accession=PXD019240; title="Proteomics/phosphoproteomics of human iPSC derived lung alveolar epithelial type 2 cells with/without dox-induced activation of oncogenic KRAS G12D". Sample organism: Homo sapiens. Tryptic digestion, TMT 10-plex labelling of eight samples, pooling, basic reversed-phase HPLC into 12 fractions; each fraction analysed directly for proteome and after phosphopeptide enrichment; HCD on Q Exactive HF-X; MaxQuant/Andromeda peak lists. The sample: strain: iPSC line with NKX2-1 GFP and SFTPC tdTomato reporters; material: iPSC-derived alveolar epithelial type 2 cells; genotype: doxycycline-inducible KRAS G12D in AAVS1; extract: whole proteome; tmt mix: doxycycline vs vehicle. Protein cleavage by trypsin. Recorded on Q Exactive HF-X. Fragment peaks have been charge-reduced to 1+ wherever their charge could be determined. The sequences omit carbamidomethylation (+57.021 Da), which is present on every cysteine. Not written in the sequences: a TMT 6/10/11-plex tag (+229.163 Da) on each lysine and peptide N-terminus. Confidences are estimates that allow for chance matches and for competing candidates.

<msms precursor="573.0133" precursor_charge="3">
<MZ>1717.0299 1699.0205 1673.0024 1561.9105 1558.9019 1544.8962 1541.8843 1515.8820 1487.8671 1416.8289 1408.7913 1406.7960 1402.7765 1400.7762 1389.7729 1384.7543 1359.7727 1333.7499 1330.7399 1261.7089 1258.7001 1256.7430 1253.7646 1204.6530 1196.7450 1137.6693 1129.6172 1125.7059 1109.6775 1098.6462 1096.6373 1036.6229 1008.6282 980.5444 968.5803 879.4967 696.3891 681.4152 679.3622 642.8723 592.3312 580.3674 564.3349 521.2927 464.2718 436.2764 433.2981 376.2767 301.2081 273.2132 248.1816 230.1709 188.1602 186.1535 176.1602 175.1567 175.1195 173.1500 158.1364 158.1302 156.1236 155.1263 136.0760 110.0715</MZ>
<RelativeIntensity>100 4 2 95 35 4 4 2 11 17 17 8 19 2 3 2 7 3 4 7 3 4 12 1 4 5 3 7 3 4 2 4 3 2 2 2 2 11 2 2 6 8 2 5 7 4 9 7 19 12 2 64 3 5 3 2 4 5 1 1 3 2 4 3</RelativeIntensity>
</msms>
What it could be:
1. AYGASKTFGK, 99%
Molecular formula: C71[13C]12H132N15[15N]3O20
Calculated monoisotopic mass: 1716.0179 Da
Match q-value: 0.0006
From protein: Replication protein A 70 kDa DNA-binding subunit (RPA1, P27694)
Location: 158-167
Organism: Homo sapiens
Explained peaks:
| m/z | ion |
|---|---|
| 136.0760 | Imm-Y |
| 230.1709 | intact tag |
| 273.2132 | a_1+ |
| 301.2081 | b_1+ |
| 376.2767 | y_1+ |
| 433.2981 | y_2+ |
| 436.2764 | a_2+ |
| 464.2718 | b_2+ |
| 521.2927 | b_3+ |
| 564.3349 | a_4+ |
| 580.3674 | y_3+ |
| 592.3312 | b_4+ |
| 642.8723 | b_8++ |
| 679.3622 | b_5+ |
| 681.4152 | y_4+ |
| 1008.6282 | a_6+ |
| 1036.6229 | b_6+ |
| 1109.6775 | a_7+ |
| 1125.7059 | y_6+ |
| 1137.6693 | b_7+ |
| 1196.7450 | y_7+ |
| 1253.7646 | y_8+ |
| 1416.8289 | y_9+ |
| 1717.0299 | precursor+ |